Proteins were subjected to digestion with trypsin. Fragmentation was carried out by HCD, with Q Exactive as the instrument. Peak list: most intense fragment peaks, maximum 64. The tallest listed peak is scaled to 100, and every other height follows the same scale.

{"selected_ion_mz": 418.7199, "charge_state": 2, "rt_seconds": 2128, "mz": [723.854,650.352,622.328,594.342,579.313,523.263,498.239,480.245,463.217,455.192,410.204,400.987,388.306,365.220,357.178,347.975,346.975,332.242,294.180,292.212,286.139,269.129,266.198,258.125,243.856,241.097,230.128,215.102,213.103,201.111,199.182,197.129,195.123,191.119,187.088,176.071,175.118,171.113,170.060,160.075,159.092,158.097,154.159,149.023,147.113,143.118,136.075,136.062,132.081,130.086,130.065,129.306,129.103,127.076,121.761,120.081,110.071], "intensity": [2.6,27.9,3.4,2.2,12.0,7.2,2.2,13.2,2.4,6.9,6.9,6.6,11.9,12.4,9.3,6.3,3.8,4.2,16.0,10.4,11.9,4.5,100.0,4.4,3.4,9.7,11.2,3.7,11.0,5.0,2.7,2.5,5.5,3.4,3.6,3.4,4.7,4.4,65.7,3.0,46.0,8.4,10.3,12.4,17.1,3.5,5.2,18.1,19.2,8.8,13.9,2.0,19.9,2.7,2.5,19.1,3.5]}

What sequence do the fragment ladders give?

At charge 2+, a precursor m/z of 418.7199 gives a neutral mass of 835.425 Da.

Reading from the C-terminal end, the y series starts at water plus a proton (19.018):
y1 147.113: +128.095 = K
y2 294.180: +147.067 = F
y3 365.220: +71.040 = A
y4 480.245: +115.025 = D
y5 579.313: +99.068 = V
y6 650.352: +71.039 = A
From the last y ion to the intact peptide (MH+): 186.08 = W

The assignment is WAVDAFK, and calculation gives its mass as 835.423 Da.

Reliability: almost certain
Fragment matches: 120.081 -> Imm-F, 129.103 -> y1-H2O, 130.086 -> y1-NH3, 147.113 -> y1, 159.092 -> Imm-W, 230.128 -> a2, 258.125 -> b2, 286.139 -> internal-AVD, 294.180 -> y2, 357.178 -> internal-AVDA, 365.220 -> y3, 410.204 -> parent-NH3(2+), 463.217 -> y4-NH3, 480.245 -> y4, 579.313 -> y5, 650.352 -> y6